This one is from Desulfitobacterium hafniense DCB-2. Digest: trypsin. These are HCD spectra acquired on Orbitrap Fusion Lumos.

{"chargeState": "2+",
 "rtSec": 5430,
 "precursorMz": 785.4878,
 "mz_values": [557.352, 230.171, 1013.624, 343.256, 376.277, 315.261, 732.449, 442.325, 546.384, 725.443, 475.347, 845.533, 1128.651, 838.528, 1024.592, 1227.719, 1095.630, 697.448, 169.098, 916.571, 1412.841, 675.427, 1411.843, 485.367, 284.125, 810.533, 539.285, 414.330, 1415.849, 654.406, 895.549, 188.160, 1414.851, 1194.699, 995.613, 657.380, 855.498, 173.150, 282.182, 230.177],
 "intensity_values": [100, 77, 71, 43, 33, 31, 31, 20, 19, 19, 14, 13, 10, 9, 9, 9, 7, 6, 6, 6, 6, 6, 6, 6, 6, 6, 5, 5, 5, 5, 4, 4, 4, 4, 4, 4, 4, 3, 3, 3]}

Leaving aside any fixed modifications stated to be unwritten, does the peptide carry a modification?
Yes, as follows: a TMT 6/10/11-plex tag on the N-terminus and a TMT 6/10/11-plex tag on K11.

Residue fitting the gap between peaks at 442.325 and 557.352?
Difference 115.027, in line with aspartate (D) (residue mass 115.027).

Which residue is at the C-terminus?
Lysine, symbol K.

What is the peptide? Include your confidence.
(+229.16)-IVDPAIGEAVK(+229.16), secure, 99%

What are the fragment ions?
169.098 internal PA
230.171 whole tag
282.182 internal PAI
284.125 internal DPA
315.261 a1+
343.256 b1+
376.277 y1+
414.330 a2+
442.325 b2+
475.347 y2+
539.285 internal PAIGEA
546.384 y3+
557.352 b3+
654.406 b4+
675.427 y4+
697.448 a5+
725.443 b5+
732.449 y5+
810.533 a6+
838.528 b6+
845.533 y6+
895.549 b7+
916.571 y7+
995.613 y8-H2O+
1013.624 y8+
1024.592 b8+
1095.630 b9+
1128.651 y9+
1194.699 b10+
1227.719 y10+